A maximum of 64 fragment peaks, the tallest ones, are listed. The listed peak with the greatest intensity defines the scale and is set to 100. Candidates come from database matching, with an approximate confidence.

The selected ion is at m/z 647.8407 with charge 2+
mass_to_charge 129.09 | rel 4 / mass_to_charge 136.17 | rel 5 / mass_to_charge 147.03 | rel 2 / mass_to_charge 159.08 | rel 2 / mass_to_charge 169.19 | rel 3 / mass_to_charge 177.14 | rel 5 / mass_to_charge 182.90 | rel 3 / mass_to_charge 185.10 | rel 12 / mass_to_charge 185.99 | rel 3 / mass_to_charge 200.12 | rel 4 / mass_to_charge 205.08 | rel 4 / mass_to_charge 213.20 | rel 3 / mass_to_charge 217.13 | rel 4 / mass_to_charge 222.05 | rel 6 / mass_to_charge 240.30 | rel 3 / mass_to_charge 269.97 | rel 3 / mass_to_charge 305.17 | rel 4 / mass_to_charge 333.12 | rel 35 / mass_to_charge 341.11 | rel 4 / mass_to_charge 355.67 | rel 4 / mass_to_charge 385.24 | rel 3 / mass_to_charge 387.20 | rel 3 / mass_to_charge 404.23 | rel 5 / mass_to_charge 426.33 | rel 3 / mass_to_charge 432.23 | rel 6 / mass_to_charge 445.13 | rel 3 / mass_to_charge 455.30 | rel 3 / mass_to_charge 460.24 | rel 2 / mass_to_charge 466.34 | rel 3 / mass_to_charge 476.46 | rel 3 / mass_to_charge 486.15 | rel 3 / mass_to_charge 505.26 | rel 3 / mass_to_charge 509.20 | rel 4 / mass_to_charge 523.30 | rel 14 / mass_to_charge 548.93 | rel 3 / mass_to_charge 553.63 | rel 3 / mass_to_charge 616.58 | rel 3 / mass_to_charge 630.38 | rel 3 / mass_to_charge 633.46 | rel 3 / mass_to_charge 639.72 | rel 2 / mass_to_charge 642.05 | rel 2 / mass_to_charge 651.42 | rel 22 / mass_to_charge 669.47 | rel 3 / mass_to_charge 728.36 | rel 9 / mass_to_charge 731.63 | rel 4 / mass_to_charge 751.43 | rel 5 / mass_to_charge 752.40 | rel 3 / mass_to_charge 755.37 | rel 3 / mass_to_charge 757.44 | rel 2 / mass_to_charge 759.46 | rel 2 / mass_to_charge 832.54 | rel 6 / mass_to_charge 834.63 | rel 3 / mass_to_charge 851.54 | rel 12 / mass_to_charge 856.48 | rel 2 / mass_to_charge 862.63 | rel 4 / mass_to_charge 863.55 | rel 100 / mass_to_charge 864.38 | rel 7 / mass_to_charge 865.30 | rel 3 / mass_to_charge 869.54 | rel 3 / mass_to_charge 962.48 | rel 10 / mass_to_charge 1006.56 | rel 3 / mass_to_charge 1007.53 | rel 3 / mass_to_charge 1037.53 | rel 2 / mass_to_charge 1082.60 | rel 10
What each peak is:
m/z 185.10: y1 +R(+10)
m/z 426.33: y4 +AGL
m/z 523.30: y5 +P
m/z 651.42: y6 +Q
m/z 863.55: y8 +PD
m/z 962.48: y9 +V
m/z 205.08: b2 +FG
m/z 333.12: b3 +Q
m/z 432.23: b4 +V
m/z 869.54: b8
m/z 505.26: y5-H2O
m/z 755.37: b7-NH3
m/z 851.54: b8-H2O
m/z 177.14: a2
m/z 305.17: a3
m/z 404.23: a4
m/z 1082.60: a11
m/z 864.38: y8 13C
Sequence: FGQVPDQPAGLR(+10) (0.99)
PTMs: a heavy SILAC label on R12
Formula: C51[13C]6H89N13[15N]4O17
Monoisotopic mass: 1293.6705 Da
Protein: Guanine nucleotide-exchange factor SEC12 (PREB, Q9HCU5)
Protein positions: 252-263
Taxon: Homo sapiens
Observed mass: 1293.667 Da
Residues whose order the peaks leave open: F1-G2, P5-D6, A9-L11

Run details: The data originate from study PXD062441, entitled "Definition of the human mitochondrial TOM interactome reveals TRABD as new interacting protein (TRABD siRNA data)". The sample originates from Homo sapiens. Recorded for this sample: strain: HEK293 Flp-In T-REx; material: whole cell lysate; medium: SILAC DMEM high glucose with 10% dialyzed FBS; time: 72 h after siRNA transfection; silac mix: TRABD siRNA versus non-targeting siRNA. Digestion of the proteins employed trypsin. Fragment spectra were generated by HCD and measured on Orbitrap Ascend. MS2 resolution: low (0.5 m/z tolerance).